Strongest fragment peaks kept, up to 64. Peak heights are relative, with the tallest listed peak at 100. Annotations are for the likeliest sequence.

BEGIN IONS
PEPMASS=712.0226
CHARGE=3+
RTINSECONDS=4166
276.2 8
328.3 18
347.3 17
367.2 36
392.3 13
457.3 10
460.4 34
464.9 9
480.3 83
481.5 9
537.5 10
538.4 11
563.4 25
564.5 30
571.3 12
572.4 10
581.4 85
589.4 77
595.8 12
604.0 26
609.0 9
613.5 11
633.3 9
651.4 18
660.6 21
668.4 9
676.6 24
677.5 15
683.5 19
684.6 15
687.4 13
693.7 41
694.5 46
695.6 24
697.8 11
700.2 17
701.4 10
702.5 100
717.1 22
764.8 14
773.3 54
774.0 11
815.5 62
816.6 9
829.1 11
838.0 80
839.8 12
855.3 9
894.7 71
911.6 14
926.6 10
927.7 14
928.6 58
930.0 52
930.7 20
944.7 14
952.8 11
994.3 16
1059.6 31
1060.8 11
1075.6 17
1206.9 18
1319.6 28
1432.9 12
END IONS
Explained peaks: y2 +EK at 276.2 | y3 +A at 347.3 | y4 +L at 460.4 | y5 +E at 589.4 | y6 +L at 702.5 | y7 +L at 815.5 | y8 +E at 944.7 | y9 +D at 1059.6 | y10(2+) +F at 604.0 | y14(2+) at 839.8 | b4 at 457.3 | b6 +DD at 687.4 | b8 +QI at 928.6 | b9 +F at 1075.6 | b9(2+) at 538.4 | b10(2+) +D at 595.8 | b11 +E at 1319.6 | b12 +L at 1432.9 | b12(2+) at 717.1 | b13(2+) +L at 773.3 | b14(2+) +E at 838.0 | b15(2+) +L at 894.7 | b16(2+) +A at 930.0 | y8-H2O at 926.6 | b8-NH3 at 911.6 | b14-H2O(2+) at 829.1 | b11-H2O(2+) or y11-H2O(2+) at 651.4 | y11(2+) or b11(2+) at 660.6 | y7 13C at 816.6 | y9 13C at 1060.8
Proposed peptides:
- QSQIDDQIFDELLELAEK, 99%
Elemental formula: C93H148N22O35 | Precursor mass error: -0.8 ppm | Bond coverage: 11 of 17 | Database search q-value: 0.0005 | Organism: Bacillus subtilis | Measured neutral mass: 2133.046 Da | Termini: one end was not made by the enzyme

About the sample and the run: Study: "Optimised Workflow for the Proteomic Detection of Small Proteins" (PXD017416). Species: Bacillus subtilis subsp. subtilis str. 168. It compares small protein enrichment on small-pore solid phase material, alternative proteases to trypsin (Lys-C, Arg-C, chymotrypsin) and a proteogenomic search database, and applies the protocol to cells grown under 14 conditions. Cells sonicated; optional small-protein enrichment on 8.5 nm pore styrene-divinylbenzene resin; TCEP/iodoacetamide; digestion with trypsin, Lys-C or Arg-C (RapiGest in main experiment); C18 tips; nanoLC C18 20 cm; top20 CID on Orbitrap Elite or top10 HCD on Q Exactive. Conditions of this sample: strain: 168 trp+; material: cells (intracellular proteins); extract: Lys-C digest; method: LTQ Orbitrap Elite, CID. The protein sample was treated with trypsin for digestion. Fragmentation: CID. The fragment scans are low resolution (about ±0.5 m/z).